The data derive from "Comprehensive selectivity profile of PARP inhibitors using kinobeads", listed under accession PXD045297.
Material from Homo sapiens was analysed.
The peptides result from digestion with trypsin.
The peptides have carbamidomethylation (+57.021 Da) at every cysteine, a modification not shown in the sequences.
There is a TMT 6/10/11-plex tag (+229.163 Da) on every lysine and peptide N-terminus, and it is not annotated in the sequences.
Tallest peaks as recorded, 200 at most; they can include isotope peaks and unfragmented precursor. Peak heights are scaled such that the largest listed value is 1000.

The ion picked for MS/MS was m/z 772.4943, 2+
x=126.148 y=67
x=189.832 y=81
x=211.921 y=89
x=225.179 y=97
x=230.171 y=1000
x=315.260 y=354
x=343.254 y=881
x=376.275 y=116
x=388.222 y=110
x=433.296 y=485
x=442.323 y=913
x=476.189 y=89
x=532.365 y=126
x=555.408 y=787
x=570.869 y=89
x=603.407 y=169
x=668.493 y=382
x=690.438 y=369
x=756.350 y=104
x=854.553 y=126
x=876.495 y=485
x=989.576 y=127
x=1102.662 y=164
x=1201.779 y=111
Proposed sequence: LVLLGESAVGK (secure)
Modified residues: only the fixed ones | Calculated monoisotopic mass: 1542.9751 Da | Bonds covered: 9 of 10 | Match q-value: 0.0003
Explained peaks: y1 at 376.28 | y2 at 433.30 | y3 at 532.37 | y4 at 603.41 | y5 at 690.44 | y7 at 876.50 | y8 at 989.58 | y9 at 1102.66 | b1 at 343.25 | b2 at 442.32 | b3 at 555.41 | b4 at 668.49 | b6 at 854.55 | a1 at 315.26 | whole tag at 230.17